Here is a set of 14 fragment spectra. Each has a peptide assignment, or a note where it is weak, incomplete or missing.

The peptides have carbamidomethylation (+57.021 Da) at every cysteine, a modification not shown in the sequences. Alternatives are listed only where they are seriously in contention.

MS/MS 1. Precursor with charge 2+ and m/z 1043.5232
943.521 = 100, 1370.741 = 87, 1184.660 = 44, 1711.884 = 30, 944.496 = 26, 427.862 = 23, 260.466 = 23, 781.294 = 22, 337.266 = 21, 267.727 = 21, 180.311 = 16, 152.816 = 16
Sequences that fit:
1) GSACPSGVWGAIPTSQLELR	possible, 60%
Fragment matches:
943.521	y8
1184.660	y11
1370.741	y12

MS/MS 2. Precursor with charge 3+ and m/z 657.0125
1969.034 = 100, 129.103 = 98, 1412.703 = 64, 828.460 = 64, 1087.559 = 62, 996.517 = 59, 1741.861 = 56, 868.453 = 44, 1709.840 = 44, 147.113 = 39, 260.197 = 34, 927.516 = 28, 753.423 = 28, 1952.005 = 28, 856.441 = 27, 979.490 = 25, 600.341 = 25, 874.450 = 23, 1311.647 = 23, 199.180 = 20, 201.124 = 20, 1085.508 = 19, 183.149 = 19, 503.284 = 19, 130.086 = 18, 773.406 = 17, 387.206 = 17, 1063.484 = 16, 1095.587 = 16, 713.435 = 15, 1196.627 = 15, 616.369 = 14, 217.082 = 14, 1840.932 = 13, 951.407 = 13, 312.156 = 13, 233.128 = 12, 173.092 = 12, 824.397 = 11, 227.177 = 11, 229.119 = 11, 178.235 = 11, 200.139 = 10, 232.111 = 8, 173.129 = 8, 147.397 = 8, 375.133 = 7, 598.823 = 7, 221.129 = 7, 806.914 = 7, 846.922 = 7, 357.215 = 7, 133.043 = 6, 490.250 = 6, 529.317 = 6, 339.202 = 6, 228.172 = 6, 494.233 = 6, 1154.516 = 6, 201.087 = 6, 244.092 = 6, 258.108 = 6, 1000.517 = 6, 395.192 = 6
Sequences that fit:
1) KVESITDTVQDHLNEIK	confident, 99%
Formula: C84H141N23O31 | Mass error: -0.4 ppm
Fragment matches:
147.113	y1
260.197	y2
503.284	y4
616.369	y5
753.423	y6
868.453	y7
996.517	y8
1095.587	y9
1196.627	y10
598.823	y10²⁺
1311.647	y11
1412.703	y12
806.914	y14²⁺
1741.861	y15
1840.932	y16
228.172	b2
357.215	b3
773.406	b7
387.206	b7²⁺
874.450	b8
1709.840	b15
129.103	y1-H2O
130.086	y1-NH3
979.490	y8-NH3
490.250	y8-NH3²⁺
339.202	b3-H2O
856.441	b8-H2O
1969.034	precursor
173.129	int SI-CO
201.124	int SI
217.082	int ES
229.119	int VE
244.092	int QD
494.233	int QDHL

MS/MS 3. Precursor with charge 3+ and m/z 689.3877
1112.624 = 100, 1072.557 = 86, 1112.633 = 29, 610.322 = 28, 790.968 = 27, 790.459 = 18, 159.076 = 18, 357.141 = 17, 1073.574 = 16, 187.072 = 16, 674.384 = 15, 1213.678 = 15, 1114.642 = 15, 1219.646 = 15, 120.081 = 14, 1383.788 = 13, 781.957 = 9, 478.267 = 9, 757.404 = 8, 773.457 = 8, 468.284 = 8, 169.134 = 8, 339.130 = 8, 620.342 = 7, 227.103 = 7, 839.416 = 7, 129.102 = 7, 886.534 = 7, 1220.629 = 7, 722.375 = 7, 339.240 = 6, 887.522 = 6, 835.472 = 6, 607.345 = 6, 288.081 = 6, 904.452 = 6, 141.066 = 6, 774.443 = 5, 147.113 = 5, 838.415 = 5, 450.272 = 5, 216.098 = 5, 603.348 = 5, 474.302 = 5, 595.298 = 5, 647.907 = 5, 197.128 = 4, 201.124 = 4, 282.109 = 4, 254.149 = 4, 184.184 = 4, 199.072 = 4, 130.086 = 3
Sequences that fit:
1) QSTGLPVGLTPEIVAEAQKK	confident, 99%
Formula: C91H156N24O30 | Mass error: -0.3 ppm
Fragment matches:
147.113	y1
474.302	y4
603.348	y5
674.384	y6
773.457	y7
886.534	y8
1112.633	y10
1213.678	y11
607.345	y11²⁺
1383.788	y13
790.459	y15²⁺
216.098	b2
129.102	y1-H2O
130.086	y1-NH3
199.072	b2-NH3
357.141	b4-NH3
722.375	b8-H2O
835.472	b9-H2O
254.149	int PVG
468.284	int PVGLT
790.968	y15²⁺ 13C

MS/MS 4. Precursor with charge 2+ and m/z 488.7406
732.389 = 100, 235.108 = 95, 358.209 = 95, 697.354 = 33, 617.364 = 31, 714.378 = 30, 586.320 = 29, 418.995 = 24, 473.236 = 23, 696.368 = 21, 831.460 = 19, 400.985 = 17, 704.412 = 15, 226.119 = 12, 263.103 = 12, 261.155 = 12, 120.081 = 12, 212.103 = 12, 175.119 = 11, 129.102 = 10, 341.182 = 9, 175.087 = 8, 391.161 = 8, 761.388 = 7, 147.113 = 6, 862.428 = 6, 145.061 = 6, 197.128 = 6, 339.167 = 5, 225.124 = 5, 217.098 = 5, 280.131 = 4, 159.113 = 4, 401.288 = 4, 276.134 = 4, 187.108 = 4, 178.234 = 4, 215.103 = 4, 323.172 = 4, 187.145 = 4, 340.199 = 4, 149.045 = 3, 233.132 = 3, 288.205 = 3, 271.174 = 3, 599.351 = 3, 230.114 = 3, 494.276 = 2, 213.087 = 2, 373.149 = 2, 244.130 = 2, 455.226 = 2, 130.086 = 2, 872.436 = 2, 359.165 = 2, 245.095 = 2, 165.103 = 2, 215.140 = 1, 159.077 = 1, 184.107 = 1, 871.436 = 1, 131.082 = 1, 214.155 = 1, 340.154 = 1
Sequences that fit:
1) DFQIDPNK	confident, 99%
Formula: C43H65N11O15 | Mass error: +0.5 ppm
Fragment matches:
147.113	y1
261.155	y2
358.209	y3
473.236	y4
586.320	y5
714.378	y6
263.103	b2
391.161	b3
129.102	y1-H2O
130.086	y1-NH3
244.130	y2-NH3
340.199	y3-H2O
341.182	y3-NH3
455.226	y4-H2O
696.368	y6-H2O
697.354	y6-NH3
245.095	b2-H2O
373.149	b3-H2O
235.108	a2
184.107	int PN-CO
212.103	int PN
213.087	int DP
276.134	int FQ
120.081	imm. F

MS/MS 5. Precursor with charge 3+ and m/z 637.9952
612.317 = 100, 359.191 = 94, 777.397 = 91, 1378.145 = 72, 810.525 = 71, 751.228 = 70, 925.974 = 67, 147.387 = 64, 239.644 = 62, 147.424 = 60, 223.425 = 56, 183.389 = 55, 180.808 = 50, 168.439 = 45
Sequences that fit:
1) TGSITAGTPVHGSHHLPDK	possible, 60%
Fragment matches:
612.317	y11²⁺
359.191	b4
777.397	b16²⁺

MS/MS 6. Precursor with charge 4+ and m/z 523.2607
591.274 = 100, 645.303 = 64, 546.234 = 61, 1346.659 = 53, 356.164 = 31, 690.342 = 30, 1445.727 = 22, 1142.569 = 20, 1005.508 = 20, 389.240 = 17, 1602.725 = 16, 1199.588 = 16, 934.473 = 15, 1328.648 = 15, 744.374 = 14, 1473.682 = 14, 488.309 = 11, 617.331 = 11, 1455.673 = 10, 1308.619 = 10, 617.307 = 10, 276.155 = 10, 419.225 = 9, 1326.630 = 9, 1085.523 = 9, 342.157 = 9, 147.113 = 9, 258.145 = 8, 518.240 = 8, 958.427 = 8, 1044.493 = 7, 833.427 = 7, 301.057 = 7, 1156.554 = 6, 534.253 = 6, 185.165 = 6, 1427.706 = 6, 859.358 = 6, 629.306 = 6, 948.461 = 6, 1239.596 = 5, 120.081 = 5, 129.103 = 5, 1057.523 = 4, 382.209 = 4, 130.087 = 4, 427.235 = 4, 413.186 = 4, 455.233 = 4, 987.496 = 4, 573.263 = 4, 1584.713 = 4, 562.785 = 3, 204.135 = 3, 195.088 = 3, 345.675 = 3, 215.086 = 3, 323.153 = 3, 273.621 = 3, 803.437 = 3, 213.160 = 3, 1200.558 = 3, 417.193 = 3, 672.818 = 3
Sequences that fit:
1) MREEVVFGHATSEEVLEK	confident, 99%
Formula: C90H144N24O31S | Mass error: -0.6 ppm
Fragment matches:
147.113	y1
276.155	y2
389.240	y3
488.309	y4
833.427	y7
934.473	y8
1005.508	y9
1142.569	y10
1199.588	y11
1346.659	y12
1445.727	y13
417.193	b3
546.234	b4
273.621	b4²⁺
645.303	b5
323.153	b5²⁺
744.374	b6
948.461	b8
1085.523	b9
1156.554	b10
629.306	b11²⁺
672.818	b12²⁺
1473.682	b13
1602.725	b14
129.103	y1-H2O
130.087	y1-NH3
258.145	y2-H2O
987.496	y9-H2O
562.785	y10-H2O²⁺
1328.648	y12-H2O
1427.706	y13-H2O
534.253	b9-H2O²⁺
1239.596	b11-H2O
1326.630	b12-H2O
1455.673	b13-H2O
1584.713	b14-H2O
518.240	a4
617.307	a5
1057.523	a9
185.165	int VL-CO
195.088	int GH
213.160	int VL
342.157	int FGH
120.081	imm. F

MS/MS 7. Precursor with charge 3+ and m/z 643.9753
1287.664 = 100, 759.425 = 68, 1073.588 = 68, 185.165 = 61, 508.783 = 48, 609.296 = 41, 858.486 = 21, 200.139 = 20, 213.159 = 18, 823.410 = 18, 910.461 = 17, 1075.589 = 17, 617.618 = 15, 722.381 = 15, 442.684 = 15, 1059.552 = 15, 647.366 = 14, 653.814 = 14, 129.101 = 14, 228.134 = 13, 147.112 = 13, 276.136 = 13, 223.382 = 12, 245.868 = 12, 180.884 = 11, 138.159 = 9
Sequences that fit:
1) QFVEATDGATSTLDSIM(ox)K	probable, 90%
Formula: C81H132N20O32S | Mass error: +0.2 ppm
Fragment matches:
147.112	y1
609.296	y5
722.381	y6
910.461	y8
276.136	b2
129.101	y1-H2O
759.425	y7-CH4SO

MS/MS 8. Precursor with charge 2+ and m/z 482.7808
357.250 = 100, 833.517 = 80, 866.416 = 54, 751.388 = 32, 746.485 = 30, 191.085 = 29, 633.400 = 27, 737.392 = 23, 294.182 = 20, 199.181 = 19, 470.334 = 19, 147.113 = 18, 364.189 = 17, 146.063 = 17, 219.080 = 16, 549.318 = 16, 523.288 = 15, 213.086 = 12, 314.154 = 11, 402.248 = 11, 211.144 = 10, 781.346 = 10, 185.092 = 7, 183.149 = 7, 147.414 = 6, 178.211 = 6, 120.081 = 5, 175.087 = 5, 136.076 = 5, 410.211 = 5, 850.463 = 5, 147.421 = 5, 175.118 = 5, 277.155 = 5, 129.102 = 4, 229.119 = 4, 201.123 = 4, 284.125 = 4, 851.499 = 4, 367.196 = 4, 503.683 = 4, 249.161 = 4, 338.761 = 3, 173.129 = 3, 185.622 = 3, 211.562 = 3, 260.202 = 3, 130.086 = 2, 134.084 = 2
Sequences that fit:
1) MSLYLPIK	confident, 99%
Formula: C46H77N9O11S | Mass error: +0.7 ppm
Fragment matches:
147.113	y1
260.202	y2
357.250	y3
470.334	y4
633.400	y5
746.485	y6
833.517	y7
219.080	b2
129.102	y1-H2O
130.086	y1-NH3
314.154	b3-H2O
191.085	a2
173.129	int SL-CO
183.149	int LP-CO
201.123	int SL
211.144	int LP
249.161	int LY-CO
277.155	int LY
364.189	int SLY
136.076	imm. Y

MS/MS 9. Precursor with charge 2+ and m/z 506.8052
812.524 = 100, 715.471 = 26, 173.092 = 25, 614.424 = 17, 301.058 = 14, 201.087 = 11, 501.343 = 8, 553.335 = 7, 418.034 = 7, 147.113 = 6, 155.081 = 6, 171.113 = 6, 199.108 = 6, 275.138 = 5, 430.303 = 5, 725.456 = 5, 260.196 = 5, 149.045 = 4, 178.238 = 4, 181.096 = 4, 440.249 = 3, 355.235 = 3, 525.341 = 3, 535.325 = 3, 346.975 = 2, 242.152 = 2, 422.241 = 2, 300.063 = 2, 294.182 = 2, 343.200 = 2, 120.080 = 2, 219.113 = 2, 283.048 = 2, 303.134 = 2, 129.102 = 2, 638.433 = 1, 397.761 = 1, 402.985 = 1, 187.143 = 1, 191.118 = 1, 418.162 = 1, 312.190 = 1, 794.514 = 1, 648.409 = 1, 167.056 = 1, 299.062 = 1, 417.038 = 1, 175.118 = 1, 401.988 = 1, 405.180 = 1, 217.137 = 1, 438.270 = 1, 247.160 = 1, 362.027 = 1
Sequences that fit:
1) AEPTLAGILK	confident, 99%
Formula: C46H81N11O14 | Mass error: -0.6 ppm
Fragment matches:
147.113	y1
260.196	y2
430.303	y4
501.343	y5
614.424	y6
715.471	y7
812.524	y8
201.087	b2
129.102	y1-H2O
794.514	y8-H2O
397.761	y8-H2O²⁺
173.092	a2
171.113	int GI
181.096	int PT-H2O
199.108	int PT
242.152	int LAG
294.182	int PTL-H2O
312.190	int PTL
343.200	int TLAG
355.235	int LAGI
440.249	int PTLAG
553.335	int PTLAGI

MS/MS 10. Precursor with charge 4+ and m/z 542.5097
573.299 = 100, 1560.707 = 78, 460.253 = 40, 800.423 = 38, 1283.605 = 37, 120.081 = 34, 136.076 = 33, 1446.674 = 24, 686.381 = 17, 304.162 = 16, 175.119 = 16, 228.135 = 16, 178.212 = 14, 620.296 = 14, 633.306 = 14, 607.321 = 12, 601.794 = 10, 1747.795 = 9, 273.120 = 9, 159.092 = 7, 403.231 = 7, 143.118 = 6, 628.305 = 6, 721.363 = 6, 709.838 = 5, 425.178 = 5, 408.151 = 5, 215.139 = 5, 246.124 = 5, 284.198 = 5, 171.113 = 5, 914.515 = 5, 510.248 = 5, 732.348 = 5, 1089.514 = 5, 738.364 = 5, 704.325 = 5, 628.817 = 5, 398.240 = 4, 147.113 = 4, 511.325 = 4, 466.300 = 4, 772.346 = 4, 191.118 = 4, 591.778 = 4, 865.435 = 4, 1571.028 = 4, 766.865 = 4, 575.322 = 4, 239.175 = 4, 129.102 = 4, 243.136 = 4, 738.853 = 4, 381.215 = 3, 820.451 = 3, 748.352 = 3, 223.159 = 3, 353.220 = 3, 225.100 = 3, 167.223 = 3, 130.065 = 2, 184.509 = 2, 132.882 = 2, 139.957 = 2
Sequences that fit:
1) TRFDLDRDYTYNFGVER	confident, 99%
Formula: C96H139N27O31 | Mass error: -1.5 ppm
Fragment matches:
175.119	y1
304.162	y2
403.231	y3
460.253	y4
607.321	y5
721.363	y6
510.248	b8²⁺
591.778	b9²⁺
1283.605	b10
1446.674	b11
1560.707	b12
633.306	b10-H2O²⁺
772.346	b12-NH3²⁺
120.081	imm. F
136.076	imm. Y

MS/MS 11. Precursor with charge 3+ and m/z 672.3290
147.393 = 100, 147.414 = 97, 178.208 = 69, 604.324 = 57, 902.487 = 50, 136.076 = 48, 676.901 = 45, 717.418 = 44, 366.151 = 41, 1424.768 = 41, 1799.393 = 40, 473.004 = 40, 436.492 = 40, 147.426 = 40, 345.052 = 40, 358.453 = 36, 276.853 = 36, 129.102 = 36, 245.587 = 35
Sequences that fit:
1) M(ox)FAWGLNNYGQLGITGEK	possible, 60%
Fragment matches:
604.324	y6
717.418	y7
902.487	y9
366.151	b3
129.102	y1-H2O
136.076	imm. Y

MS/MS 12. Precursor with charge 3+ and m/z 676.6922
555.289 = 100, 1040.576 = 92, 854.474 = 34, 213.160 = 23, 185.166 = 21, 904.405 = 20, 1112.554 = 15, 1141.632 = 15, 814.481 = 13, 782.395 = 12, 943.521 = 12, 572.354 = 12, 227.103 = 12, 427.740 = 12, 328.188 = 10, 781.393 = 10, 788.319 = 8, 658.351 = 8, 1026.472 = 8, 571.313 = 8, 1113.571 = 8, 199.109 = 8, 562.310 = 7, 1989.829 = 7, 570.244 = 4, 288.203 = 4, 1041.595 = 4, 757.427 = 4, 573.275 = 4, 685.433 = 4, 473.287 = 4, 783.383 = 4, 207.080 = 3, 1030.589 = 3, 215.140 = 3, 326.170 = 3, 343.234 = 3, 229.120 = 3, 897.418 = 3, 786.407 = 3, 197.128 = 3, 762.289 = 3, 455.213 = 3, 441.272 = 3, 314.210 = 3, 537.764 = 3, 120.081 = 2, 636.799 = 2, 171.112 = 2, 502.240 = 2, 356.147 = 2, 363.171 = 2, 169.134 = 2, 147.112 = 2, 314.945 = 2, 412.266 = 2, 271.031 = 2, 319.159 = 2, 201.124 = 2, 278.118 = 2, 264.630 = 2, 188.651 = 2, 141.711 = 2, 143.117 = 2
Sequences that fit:
1) IVDIFNTIEEPVNNSPVK	confident, 99%
Formula: C91H146N22O30 | Mass error: -1.4 ppm
Fragment matches:
147.112	y1
343.234	y3
658.351	y6
757.427	y7
854.474	y8
427.740	y8²⁺
1112.554	y10
213.160	b2
328.188	b3
441.272	b4
786.407	b7-NH3
185.166	a2
326.170	int EPV
356.147	int EEP
455.213	int EEPV
120.081	imm. F

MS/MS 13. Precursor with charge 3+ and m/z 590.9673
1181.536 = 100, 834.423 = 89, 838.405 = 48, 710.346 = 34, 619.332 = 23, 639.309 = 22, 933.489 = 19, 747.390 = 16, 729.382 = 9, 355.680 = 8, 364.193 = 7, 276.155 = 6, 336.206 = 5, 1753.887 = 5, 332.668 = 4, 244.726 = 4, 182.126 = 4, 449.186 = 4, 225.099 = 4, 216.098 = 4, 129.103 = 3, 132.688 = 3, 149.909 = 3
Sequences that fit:
1) VVHSSEAQVSQTELEK	confident, 99%
Formula: C74H123N21O29 | Mass error: +0.3 ppm
Fragment matches:
276.155	y2
619.332	y5
747.390	y6
834.423	y7
933.489	y8
336.206	b3
639.309	b6
710.346	b7
355.680	b7²⁺
838.405	b8
129.103	y1-H2O
729.382	y6-H2O
216.098	int SQ
225.099	int HS

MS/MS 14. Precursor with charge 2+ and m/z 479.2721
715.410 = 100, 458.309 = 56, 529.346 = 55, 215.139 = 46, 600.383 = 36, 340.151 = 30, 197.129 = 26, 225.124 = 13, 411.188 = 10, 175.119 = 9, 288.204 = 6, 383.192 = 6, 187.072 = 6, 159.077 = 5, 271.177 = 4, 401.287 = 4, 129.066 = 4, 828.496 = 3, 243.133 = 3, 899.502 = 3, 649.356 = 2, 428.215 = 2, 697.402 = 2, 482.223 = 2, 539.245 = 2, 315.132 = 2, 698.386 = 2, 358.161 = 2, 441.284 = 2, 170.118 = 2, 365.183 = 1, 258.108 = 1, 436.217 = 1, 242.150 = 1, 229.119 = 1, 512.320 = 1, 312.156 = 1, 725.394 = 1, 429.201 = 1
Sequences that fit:
1) EIDAAGLIR	confident, 99%
Formula: C41H72N12O14 | Mass error: +0.6 ppm
Fragment matches:
175.119	y1
288.204	y2
401.287	y3
458.309	y4
529.346	y5
600.383	y6
715.410	y7
828.496	y8
243.133	b2
358.161	b3
429.201	b4
271.177	y2-NH3
441.284	y4-NH3
512.320	y5-NH3
697.402	y7-H2O
698.386	y7-NH3
225.124	b2-H2O
340.151	b3-H2O
411.188	b4-H2O
482.223	b5-H2O
539.245	b6-H2O
215.139	a2
129.066	int AG
159.077	int DA-CO
187.072	int DA
229.119	int ID
242.150	int AGL
258.108	int DAA
315.132	int DAAG

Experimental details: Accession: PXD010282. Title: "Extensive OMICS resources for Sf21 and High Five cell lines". Organisms in this study: Spodoptera frugiperda and Trichoplusia ni. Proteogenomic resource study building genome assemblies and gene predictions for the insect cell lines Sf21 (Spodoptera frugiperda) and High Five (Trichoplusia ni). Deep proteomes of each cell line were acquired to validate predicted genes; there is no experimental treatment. The digestion used trypsin. Fragment peaks have been charge-reduced to 1+ wherever their charge could be determined.